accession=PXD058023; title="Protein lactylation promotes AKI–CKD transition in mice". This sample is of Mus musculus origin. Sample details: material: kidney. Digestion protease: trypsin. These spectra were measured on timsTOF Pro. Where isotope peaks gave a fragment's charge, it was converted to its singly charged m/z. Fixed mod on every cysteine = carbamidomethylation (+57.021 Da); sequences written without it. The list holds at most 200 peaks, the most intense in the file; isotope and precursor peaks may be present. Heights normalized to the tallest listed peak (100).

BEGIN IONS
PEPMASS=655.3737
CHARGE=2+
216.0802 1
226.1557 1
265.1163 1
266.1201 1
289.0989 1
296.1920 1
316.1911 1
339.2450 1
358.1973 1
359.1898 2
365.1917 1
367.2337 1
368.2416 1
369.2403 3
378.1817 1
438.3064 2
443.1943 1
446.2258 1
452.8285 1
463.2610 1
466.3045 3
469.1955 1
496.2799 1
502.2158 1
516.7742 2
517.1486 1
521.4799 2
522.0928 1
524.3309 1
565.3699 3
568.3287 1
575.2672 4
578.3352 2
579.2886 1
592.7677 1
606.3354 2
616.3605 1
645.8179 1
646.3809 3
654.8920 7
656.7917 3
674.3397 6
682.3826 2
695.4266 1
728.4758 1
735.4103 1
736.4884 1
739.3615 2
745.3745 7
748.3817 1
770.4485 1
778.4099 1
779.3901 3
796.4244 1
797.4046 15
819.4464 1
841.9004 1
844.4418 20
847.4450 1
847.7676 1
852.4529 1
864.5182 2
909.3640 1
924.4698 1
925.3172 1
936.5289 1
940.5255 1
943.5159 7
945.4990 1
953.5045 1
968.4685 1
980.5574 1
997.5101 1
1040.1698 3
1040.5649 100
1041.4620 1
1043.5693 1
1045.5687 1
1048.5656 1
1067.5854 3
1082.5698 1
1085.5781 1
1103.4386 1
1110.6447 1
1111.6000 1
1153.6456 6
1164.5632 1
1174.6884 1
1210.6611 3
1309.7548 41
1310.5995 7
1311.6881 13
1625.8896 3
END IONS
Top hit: VGIPVVAVESDPK - secure, 99%
PTMs: none
Calculated monoisotopic mass: 1308.7289 Da
Precursor error: +3.0 ppm
Explained intensity: 50%
Protein: Peroxisomal bifunctional enzyme (Ehhadh, Q9DBM2)
Protein positions: 317-329
Order not fixed by the main ion series: D11-K13
Identified fragments: y2-H2O at 226.1557 | y3 at 359.1898 | b4 at 367.2337 | a5 at 438.3064 | y4 at 446.2258 | y9-H2O++ at 463.2610 | b5 at 466.3045 | b6 at 565.3699 | y11-H2O++ at 568.3287 | y5 at 575.2672 | y6 at 674.3397 | y7 at 745.3745 | y8 at 844.4418 | b9 at 864.5182 | y9 at 943.5159 | y10 at 1040.5649 | b11-H2O at 1048.5656 | y11 at 1153.6456 | y12 at 1210.6611